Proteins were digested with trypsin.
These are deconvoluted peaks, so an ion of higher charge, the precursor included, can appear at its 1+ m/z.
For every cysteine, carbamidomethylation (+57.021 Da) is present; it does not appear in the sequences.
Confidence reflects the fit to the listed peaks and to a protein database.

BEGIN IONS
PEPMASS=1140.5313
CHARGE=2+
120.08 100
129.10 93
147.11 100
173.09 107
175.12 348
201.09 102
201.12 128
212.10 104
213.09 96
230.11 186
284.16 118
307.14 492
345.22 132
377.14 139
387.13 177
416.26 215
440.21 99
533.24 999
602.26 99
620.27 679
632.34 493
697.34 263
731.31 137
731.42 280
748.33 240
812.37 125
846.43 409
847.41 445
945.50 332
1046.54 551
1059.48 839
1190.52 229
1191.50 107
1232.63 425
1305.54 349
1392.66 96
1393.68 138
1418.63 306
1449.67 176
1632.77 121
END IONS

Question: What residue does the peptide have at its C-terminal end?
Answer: K = lysine.

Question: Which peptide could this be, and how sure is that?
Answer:
* LSTQM[+15.9949]ATLLDMPDVQSPECK (confidence 99%)

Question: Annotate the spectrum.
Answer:
- y1-H2O, 129.10
- y1, 147.11
- int. AT, 173.09
- b2, 201.12
- int. TQ-H2O, 212.10
- int. PD, 213.09
- int. TQ, 230.11
- b3-H2O, 284.16
- y2, 307.14
- int. PEC, 387.13
- int. PDVQ, 440.21
- y4, 533.24
- y5-H2O, 602.26
- y5, 620.27
- y6-NH3, 731.31
- y6, 748.33
- y9, 1059.48
- y10, 1190.52
- y11, 1305.54
- y12, 1418.63
- y14, 1632.77